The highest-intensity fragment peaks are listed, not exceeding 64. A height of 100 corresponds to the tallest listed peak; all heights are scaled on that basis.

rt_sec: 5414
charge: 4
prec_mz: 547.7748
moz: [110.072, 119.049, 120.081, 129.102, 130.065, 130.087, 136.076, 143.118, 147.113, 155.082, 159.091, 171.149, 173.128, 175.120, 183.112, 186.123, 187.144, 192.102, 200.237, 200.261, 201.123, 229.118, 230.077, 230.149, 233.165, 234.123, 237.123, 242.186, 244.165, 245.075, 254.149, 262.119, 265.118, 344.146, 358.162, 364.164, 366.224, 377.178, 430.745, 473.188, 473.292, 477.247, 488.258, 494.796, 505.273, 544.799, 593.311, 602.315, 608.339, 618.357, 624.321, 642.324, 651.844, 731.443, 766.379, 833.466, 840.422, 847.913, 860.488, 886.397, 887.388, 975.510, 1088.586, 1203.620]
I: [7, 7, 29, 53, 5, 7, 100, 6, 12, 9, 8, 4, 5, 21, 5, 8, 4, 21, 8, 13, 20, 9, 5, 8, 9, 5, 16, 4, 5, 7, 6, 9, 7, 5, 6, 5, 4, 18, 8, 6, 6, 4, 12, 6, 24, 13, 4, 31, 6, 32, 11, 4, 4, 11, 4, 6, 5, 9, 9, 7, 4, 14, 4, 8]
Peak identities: 175.120 (y1 +R); 377.178 (y3 +SD); 505.273 (y4 +K); 618.357 (y5 +L); 731.443 (y6 +I); 366.224 (y6^2+); 860.488 (y7 +E); 430.745 (y7^2+); 975.510 (y8 +D); 488.258 (y8^2+); 1088.586 (y9 +L); 544.799 (y9^2+); 1203.620 (y10 +D); 602.315 (y10^2+); 651.844 (y11^2+ +V); 766.379 (y13^2+ +DN); 847.913 (y14^2+ +Y); 265.118 (b2 +YT); 886.397 (b7); 593.311 (y10-18^2+); 237.123 (a2); 201.123 (int. DL-28); 229.118 (int. DL); 230.077 (int. DN); 230.149 (int. TK); 242.186 (int. LK); 245.075 (int. DE); 344.146 (int. DLD); 358.162 (int. LDE); 473.188 (int. DLDE); 136.076 (Y immonium)
Proposed sequence: YTTKYDNVDLDEILKSDR (prob. 99%)
PTMs: none
Molecular formula: C95H150N24O35
Error: +0.3 ppm
Explained intensity: 59%
Source protein: Chemosensory protein CSP9 mRNA (GEV33_003106, A0A0C5DMM7)
Observed mass: 2187.070 Da

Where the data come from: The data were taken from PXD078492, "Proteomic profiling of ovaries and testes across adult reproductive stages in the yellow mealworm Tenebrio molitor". This sample is of Tenebrio molitor origin. Recorded for this sample: material: ovary; time: 1 days post-eclosion. Proteins were subjected to digestion with trypsin. Measured on Q Exactive HF (HCD).